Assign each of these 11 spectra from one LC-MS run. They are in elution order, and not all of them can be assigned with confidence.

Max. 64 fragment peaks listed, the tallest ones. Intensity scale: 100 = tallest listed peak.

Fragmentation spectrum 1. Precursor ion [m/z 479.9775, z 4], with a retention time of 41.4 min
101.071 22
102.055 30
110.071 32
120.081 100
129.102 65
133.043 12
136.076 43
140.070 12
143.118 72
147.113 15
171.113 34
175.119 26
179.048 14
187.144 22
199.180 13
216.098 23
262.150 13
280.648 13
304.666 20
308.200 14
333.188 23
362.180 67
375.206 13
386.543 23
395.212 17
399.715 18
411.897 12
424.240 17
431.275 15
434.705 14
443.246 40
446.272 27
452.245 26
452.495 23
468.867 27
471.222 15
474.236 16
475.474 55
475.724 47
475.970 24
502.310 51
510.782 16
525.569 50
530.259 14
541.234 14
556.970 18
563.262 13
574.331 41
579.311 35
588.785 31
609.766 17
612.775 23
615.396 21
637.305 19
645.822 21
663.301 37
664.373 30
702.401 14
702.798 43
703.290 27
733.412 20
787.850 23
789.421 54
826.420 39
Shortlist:
  QTLGLGEHDQDN[Deamidated]RRNY (uncertain)
  QTLGLGEHDQDNRRN[Deamidated]Y (outside chance)
The fragments leave the site open.
Peak assignments, assuming the first:
304.666 y4^2
362.180 y5^2 +N[Deamidated]
541.234 y8^2 +DQD
609.766 y9^2 +H
702.798 y11^2 +GE
468.867 y11^3
787.850 y13^2 +GL
525.569 y13^3
563.262 y14^3 +L
101.071 a1
475.474 p-H2O^4
475.724 p-NH3^4
102.055 imm(E)
110.071 imm(H)
136.076 imm(Y)

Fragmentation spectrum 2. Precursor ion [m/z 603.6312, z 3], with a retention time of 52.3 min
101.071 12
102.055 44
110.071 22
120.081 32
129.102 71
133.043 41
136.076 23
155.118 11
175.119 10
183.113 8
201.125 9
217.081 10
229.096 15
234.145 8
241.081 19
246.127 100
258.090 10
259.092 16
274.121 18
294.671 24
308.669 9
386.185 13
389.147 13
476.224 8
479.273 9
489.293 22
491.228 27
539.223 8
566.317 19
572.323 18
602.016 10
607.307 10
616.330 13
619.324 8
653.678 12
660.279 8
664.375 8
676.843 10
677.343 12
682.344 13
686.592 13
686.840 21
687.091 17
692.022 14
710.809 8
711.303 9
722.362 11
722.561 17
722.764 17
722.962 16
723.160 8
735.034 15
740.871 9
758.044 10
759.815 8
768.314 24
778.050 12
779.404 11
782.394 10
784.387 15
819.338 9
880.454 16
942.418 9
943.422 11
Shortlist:
  DMAKPEASVTDVDFKR (favoured)
Peak assignments:
175.119 y1 +R
664.375 y5
779.404 y6 +D
880.454 y7 +T
682.344 y12^2
102.055 imm(E)
120.081 imm(F)

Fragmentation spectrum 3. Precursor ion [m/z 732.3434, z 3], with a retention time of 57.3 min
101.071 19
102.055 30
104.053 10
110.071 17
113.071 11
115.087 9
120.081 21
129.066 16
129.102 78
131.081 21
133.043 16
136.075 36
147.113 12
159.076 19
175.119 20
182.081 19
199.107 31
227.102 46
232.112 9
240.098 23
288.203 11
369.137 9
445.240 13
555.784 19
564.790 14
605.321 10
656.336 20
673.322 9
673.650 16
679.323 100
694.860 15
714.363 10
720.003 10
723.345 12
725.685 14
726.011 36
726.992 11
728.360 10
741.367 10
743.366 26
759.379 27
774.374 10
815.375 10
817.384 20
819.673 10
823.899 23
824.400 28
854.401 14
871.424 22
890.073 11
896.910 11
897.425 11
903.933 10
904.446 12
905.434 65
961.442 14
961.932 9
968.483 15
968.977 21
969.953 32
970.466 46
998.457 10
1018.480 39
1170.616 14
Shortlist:
  GTPEYEEMINNHEKAYLR at M+1 (probable)
Elemental formula: C95H144N26O32S
Bond coverage: 8 of 17
Peak assignments:
175.119 y1 +R
288.203 y2 +L
694.860 y11^2
759.379 y12^2 +E
823.899 y13^2 +E
905.434 y14^2 +Y
969.953 y15^2 +E
1018.480 y16^2 +P
679.323 y16^3
159.076 b2 +GT
961.442 y15-NH3^2
131.081 a2
726.011 p-H2O^3
102.055 imm(E)
104.053 imm(M)
110.071 imm(H)
136.075 imm(Y)
824.400 y13^2 M+1

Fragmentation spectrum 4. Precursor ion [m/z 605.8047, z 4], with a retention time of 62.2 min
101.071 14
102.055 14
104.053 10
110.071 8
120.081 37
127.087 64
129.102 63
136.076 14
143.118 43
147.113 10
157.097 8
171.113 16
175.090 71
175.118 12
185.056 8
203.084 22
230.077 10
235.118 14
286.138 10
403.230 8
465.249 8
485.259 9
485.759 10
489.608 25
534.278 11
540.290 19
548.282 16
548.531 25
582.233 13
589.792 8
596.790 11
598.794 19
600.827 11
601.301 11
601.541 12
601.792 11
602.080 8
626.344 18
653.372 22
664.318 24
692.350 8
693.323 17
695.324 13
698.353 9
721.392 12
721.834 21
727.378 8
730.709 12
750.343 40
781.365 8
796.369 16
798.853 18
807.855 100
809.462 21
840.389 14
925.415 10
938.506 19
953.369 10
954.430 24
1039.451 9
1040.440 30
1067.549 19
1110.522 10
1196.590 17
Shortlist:
  DNPHWTSDSKALQAFQKFGNK at M+1 (favoured)
Peak assignments:
147.113 y1 +K
465.249 y4 +FGN
721.392 y6 +QK
1067.549 y9 +QAF
534.278 y9^2
626.344 y11^2 +AL
489.608 y13^3 +SK
698.353 y18^3
730.709 y19^3 +P
548.282 y19^4
230.077 b2 +DN
953.369 b8
129.102 y1-H2O
601.301 p-NH3^4
101.071 imm(Q)
110.071 imm(H)
120.081 imm(F)
548.531 y19^4 M+1

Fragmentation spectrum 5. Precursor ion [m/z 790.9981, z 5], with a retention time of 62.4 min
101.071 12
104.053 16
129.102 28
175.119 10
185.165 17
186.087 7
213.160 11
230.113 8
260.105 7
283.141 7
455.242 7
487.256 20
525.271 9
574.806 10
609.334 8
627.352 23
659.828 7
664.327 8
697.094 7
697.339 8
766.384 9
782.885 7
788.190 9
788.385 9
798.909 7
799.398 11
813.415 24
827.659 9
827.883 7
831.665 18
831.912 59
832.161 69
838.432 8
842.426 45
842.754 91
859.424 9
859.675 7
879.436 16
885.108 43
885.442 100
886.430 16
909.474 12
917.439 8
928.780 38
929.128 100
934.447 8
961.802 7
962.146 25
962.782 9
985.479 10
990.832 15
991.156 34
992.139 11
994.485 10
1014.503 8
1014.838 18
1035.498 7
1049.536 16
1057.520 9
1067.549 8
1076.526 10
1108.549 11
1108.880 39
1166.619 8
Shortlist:
  VLGQTQPGGAASVMQSAATRNEQAGLVGHRDVTDVTGDR at M+1 (probable)
Elemental formula: C161H269N55O59S
Bond coverage: 13 of 38
Peak assignments:
175.119 y1 +R
664.327 y12^2
798.909 y15^2 +GLV
813.415 y23^3
842.426 y24^3 +S
885.108 y25^3 +Q
928.780 y26^3 +M
961.802 y27^3 +V
990.832 y28^3 +S
1014.503 y29^3 +A
1108.549 y33^3
213.160 b2 +VL
627.352 b6
838.432 b9 +PGG
909.474 b10 +A
1067.549 b12 +AS
1166.619 b13 +V
609.334 b6-H2O
1049.536 b12-H2O
185.165 a2
186.087 int. GGA
230.113 int. AAS
283.141 int. QPG
101.071 imm(Q)
104.053 imm(M)
842.754 y24^3 M+1
885.442 y25^3 M+1
1014.838 y29^3 M+1
1108.880 y33^3 M+1

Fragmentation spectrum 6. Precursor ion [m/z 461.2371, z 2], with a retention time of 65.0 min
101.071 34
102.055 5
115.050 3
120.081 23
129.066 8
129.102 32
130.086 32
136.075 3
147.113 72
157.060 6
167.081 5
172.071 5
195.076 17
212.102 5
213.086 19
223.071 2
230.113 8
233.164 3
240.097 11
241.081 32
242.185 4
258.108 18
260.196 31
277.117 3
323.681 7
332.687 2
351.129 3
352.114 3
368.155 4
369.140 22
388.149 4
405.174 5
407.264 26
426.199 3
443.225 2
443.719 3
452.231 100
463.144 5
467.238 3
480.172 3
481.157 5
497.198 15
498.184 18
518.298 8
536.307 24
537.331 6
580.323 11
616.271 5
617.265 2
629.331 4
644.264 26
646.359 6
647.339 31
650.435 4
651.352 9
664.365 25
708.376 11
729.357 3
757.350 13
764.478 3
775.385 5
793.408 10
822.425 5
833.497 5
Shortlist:
  QEQEFLK (secure)
Elemental formula: C41H64N10O14
Bond coverage: 6 of 6
Specificity: one end was not made by the enzyme
Peak assignments:
147.113 y1 +K
260.196 y2 +L
407.264 y3 +F
536.307 y4 +E
664.365 y5 +Q
332.687 y5^2
793.408 y6 +E
258.108 b2 +QE
129.102 y1-H2O
130.086 y1-NH3
242.185 y2-H2O
518.298 y4-H2O
646.359 y5-H2O
647.339 y5-NH3
323.681 y5-H2O^2
240.097 b2-H2O
241.081 b2-NH3
368.155 b3-H2O
369.140 b3-NH3
497.198 b4-H2O
498.184 b4-NH3
644.264 b5-H2O
757.350 b6-H2O
101.071 a1
230.113 a2
452.231 p-H2O^2
277.117 int. EF
405.174 int. QEF
102.055 imm(E)
120.081 imm(F)

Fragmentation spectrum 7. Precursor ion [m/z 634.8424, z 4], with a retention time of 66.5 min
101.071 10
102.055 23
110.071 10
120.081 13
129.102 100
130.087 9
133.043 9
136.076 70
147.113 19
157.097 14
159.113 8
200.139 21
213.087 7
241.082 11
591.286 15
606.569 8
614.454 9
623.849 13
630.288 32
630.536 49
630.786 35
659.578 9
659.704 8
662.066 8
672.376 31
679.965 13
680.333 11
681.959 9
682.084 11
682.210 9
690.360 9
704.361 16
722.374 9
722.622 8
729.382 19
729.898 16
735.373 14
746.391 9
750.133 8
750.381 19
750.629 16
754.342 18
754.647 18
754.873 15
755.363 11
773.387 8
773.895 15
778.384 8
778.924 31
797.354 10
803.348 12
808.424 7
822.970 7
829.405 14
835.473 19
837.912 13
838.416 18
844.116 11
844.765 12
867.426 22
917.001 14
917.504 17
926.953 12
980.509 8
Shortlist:
  IPAGTTYYLVNPHDHQN[Deamidated]LKIIK (favoured)
  IPAGTTYYLVNPHDHQ[Deamidated]NLKIIK (outside chance)
The fragments leave the site open.
Peak assignments, assuming the first:
147.113 y1 +K
614.454 y5
623.849 y10^2
672.376 y11^2 +P
778.924 y13^2 +VN
835.473 y14^2 +L
917.001 y15^2 +Y
808.424 y21^3
606.569 y21^4
704.361 b7
867.426 b8 +Y
980.509 b9 +L
129.102 y1-H2O
130.087 y1-NH3
101.071 imm(Q)
110.071 imm(H)
136.076 imm(Y)
917.504 y15^2 M+1

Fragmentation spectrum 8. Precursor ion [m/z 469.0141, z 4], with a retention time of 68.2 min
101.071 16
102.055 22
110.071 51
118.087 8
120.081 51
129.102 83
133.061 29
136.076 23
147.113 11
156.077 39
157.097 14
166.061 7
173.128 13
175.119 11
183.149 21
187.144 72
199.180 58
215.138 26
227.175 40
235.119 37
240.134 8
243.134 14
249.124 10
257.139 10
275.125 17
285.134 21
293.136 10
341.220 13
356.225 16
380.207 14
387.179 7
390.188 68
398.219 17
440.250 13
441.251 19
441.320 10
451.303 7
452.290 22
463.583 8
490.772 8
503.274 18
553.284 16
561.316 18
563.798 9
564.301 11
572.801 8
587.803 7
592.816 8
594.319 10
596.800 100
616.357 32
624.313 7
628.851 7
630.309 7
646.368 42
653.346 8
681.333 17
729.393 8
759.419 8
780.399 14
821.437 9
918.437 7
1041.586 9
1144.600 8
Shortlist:
  ILEFNSKPNTLLLPHH (secure)
Elemental formula: C87H137N23O23
Bond coverage: 10 of 15
Specificity: one end was not made by the enzyme
Peak assignments:
156.077 y1 +H
293.136 y2 +H
390.188 y3 +P
503.274 y4 +L
616.357 y5 +L
1041.586 y9
628.851 y11^2 +SK
759.419 y13^2 +FN
227.175 b2 +IL
356.225 b3 +E
1144.600 b10
572.801 b10^2
275.125 y2-H2O
563.798 b10-H2O^2
564.301 b10-NH3^2
199.180 a2
102.055 imm(E)
110.071 imm(H)
120.081 imm(F)

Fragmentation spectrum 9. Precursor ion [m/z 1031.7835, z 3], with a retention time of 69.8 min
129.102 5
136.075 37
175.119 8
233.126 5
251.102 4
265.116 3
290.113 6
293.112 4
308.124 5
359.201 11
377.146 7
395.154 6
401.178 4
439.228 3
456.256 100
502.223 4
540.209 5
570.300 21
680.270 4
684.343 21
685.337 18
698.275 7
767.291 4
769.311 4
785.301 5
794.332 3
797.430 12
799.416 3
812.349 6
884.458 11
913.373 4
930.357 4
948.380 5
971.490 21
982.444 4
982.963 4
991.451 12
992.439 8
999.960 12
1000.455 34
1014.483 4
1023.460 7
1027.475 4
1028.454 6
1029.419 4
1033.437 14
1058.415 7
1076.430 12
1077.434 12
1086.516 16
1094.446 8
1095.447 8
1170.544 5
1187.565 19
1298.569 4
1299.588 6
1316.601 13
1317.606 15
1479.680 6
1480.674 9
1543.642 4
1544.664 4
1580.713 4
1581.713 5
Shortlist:
  GSYSYGTSYGAPYGTTYETN[Deamidated]SSINNPPSR at M+1 (probable)
Elemental formula: C134H190N34O51
Bond coverage: 16 of 28
Peak assignments:
175.119 y1 +R
359.201 y3 +PS
456.256 y4 +P
570.300 y5 +N
684.343 y6 +N
797.430 y7 +I
884.458 y8 +S
971.490 y9 +S
1086.516 y10 +N[Deamidated]
1187.565 y11 +T
1316.601 y12 +E
1479.680 y13 +Y
1580.713 y14 +T
999.960 y18^2
308.124 b3 +GSY
395.154 b4 +S
1094.446 b11
439.228 y4-NH3
1170.544 y11-NH3
1299.588 y12-NH3
991.451 y18-NH3^2
290.113 b3-H2O
377.146 b4-H2O
540.209 b5-H2O
698.275 b7-H2O
948.380 b9-H2O
1076.430 b11-H2O
251.102 int. SY
265.116 int. TY
293.112 int. YE
136.075 imm(Y)
1000.455 y18^2 M+1
1077.434 b11-H2O M+1
1095.447 b11 M+1
1317.606 y12 M+1
1480.674 y13 M+1
1581.713 y14 M+1

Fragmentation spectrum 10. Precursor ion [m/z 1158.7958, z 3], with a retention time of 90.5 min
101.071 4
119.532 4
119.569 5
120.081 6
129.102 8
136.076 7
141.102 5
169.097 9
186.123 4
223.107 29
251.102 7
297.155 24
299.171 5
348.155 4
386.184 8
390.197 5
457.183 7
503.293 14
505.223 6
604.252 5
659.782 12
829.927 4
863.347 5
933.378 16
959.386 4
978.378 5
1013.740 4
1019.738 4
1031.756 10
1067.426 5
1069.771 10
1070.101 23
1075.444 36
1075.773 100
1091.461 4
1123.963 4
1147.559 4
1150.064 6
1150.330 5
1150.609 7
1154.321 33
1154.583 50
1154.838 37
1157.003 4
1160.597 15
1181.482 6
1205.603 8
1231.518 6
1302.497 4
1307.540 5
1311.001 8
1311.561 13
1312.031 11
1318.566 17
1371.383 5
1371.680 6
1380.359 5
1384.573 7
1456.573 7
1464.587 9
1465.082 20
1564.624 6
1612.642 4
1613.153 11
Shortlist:
  SYPAQC[Carbamidomethyl]FC[Carbamidomethyl]VDITDFC[Carbamidomethyl]YEPC[Carbamidomethyl]KPSEDDKEN (probable)
Elemental formula: C147H212N36O54S4
Bond coverage: 13 of 27
Specificity: one end was not made by the enzyme
Peak assignments:
390.197 y3 +KEN
505.223 y4 +D
933.378 y8
1318.566 y11 +PC[Carbamidomethyl]K
659.782 y11^2
959.386 y15^2
1067.426 y17^2 +TD
1123.963 y18^2 +I
1181.482 y19^2 +D
1311.001 y21^2 +C[Carbamidomethyl]V
1384.573 y22^2 +F
1464.587 y23^2 +C[Carbamidomethyl]
1612.642 y26^2 +PAQ
251.102 b2 +SY
348.155 b3 +P
1302.497 y21-NH3^2
223.107 a2
297.155 int. PAQ
386.184 int. PC[Carbamidomethyl]K
457.183 int. PAQC[Carbamidomethyl]
604.252 int. PAQC[Carbamidomethyl]F
101.071 imm(Q)
120.081 imm(F)
136.076 imm(Y)
1465.082 y23^2 M+1
1613.153 y26^2 M+1

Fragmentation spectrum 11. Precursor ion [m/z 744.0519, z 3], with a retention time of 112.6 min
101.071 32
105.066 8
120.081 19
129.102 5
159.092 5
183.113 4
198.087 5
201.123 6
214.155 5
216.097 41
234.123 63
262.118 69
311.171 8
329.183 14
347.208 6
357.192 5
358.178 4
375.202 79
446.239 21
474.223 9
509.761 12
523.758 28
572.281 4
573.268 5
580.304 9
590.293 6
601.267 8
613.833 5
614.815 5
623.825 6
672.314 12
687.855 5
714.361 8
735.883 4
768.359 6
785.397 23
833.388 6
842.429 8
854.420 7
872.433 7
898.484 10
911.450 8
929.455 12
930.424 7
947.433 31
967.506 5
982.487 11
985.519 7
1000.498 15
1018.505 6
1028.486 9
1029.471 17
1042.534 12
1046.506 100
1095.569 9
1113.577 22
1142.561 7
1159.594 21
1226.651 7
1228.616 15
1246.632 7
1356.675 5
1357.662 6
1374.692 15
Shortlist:
  EDIIEFIEKNQDKPAQQGK (outside chance)
  ALDKDIQ[Deamidated]SLQDELGAVTEKR (outside chance)
Different peptides fit this precursor.
Peak assignments, assuming the first:
1113.577 y10
1042.534 b18^2
129.102 y1-H2O
854.420 y8-NH3
982.487 y9-NH3
1095.569 y10-H2O
842.429 b7-H2O
101.071 imm(Q)
120.081 imm(F)

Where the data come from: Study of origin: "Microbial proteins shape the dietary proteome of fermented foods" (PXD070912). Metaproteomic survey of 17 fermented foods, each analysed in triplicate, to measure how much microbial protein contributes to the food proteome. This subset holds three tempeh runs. Digestion of the proteins employed trypsin. Fragmentation by HCD; spectra measured on Orbitrap Exploris 480.